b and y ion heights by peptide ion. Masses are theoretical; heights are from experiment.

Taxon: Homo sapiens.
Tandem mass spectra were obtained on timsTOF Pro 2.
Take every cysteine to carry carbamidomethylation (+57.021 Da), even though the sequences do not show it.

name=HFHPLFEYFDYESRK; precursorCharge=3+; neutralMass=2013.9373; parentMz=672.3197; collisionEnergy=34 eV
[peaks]
285.135|380 = b2
316.669|731 = b5^2
390.203|865 = b6^2
390.246|312 = y3
399.193|564 = y6^2
422.194|999 = b3
472.727|240 = y7^2
536.256|50 = b8^2
554.259|307 = y8^2
632.330|296 = b5
682.352|452 = y5
692.314|580 = y10^2
779.399|296 = b6
797.379|547 = y6
797.383|424 = y12^2
865.912|335 = y13^2
908.441|307 = b7
944.447|458 = y7
1071.505|553 = b8
1107.510|318 = y8
1236.553|251 = y9
$$$$

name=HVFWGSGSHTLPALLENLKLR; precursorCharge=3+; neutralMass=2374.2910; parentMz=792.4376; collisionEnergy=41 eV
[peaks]
384.203|871 = b3
498.228|987 = b9^2
548.752|685 = b10^2
605.294|848 = b11^2
772.468|581 = y6
858.389|290 = b8
885.552|999 = y7
903.515|987 = y17^2
995.448|244 = b9
1069.673|918 = y9
1096.496|674 = b10
1166.726|546 = y10
1380.857|116 = y12
1517.916|105 = y13
$$$$

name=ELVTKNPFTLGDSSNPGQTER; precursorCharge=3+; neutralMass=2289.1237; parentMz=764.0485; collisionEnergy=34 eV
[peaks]
243.134|383 = b2
405.209|441 = y3
488.228|929 = y9^2
515.782|459 = b9^2
533.268|470 = y4
572.324|470 = b10^2
574.252|256 = y11^2
590.289|459 = y5
630.794|813 = y12^2
658.348|575 = b12^2
681.318|465 = y13^2
687.342|999 = y6
701.864|540 = b13^2
801.385|569 = y7
802.402|325 = b15^2
803.379|337 = y15^2
888.417|151 = y8
929.509|662 = b8
974.972|505 = y18^2
975.449|627 = y9
1024.506|453 = y19^2
1030.557|441 = b9
1081.048|360 = y20^2
1143.641|349 = b10
1147.497|616 = y11
1260.582|290 = y12
$$$$

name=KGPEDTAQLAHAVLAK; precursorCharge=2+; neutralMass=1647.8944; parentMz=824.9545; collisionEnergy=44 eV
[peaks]
331.234|869 = y3
412.219|709 = b4
430.302|899 = y4
501.340|559 = y5
527.246|539 = b5
628.294|999 = b6
638.398|529 = y6
699.331|719 = b7
709.436|689 = y7
822.520|989 = y8
940.473|350 = b9
950.578|579 = y9
1011.511|490 = b10
1122.663|240 = y11
1148.569|519 = b11
1219.607|629 = b12
1237.690|470 = y12
1318.675|250 = b13
1520.807|280 = y15
$$$$

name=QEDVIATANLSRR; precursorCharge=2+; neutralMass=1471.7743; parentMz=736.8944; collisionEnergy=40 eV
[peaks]
258.108|719 = b2
373.135|859 = b3
531.336|429 = y4
645.379|371 = y5
716.416|586 = y6
757.373|702 = b7
817.464|528 = y7
828.410|900 = b8
888.501|999 = y8
1001.585|512 = y9
1055.537|330 = b10
1298.670|471 = b12
$$$$

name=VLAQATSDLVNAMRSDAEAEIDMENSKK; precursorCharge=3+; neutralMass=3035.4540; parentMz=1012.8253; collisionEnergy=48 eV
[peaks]
362.240|511 = y3
412.255|346 = b4
476.283|274 = y4
483.293|417 = b5
584.340|527 = b6
671.372|280 = b7
682.822|516 = y12^2
736.366|148 = y6
786.399|285 = b8
851.393|285 = y7
927.422|362 = y16^2
962.941|401 = y17^2
964.477|230 = y8
998.552|329 = b10
1019.962|428 = y18^2
1093.542|362 = b21^2
1126.038|999 = y20^2
1183.552|252 = y21^2
1227.068|423 = y22^2
1277.592|329 = y23^2
1313.110|307 = y24^2
1314.672|263 = b13
1364.636|176 = y12
1377.139|143 = y25^2
1412.658|296 = y26^2
$$$$

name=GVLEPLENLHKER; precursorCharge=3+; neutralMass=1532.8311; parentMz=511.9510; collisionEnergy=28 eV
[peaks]
304.162|258 = y2
432.257|232 = y3
463.246|265 = y7^2
496.277|188 = b5
519.788|498 = y8^2
551.798|380 = b10^2
568.315|999 = y9^2
569.315|878 = y4
632.836|280 = y10^2
682.399|229 = y5
689.378|254 = y11^2
796.442|350 = y6
925.485|184 = y7
1038.569|173 = y8
1135.622|166 = y9
$$$$

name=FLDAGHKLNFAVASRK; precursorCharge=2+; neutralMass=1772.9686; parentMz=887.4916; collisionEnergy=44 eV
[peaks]
560.352|470 = y5
631.389|558 = y6
641.304|441 = b6
769.399|999 = b7
892.500|382 = y8
996.526|343 = b9
1005.584|255 = y9
1133.679|304 = y10
1143.595|411 = b10
1270.738|274 = y11
$$$$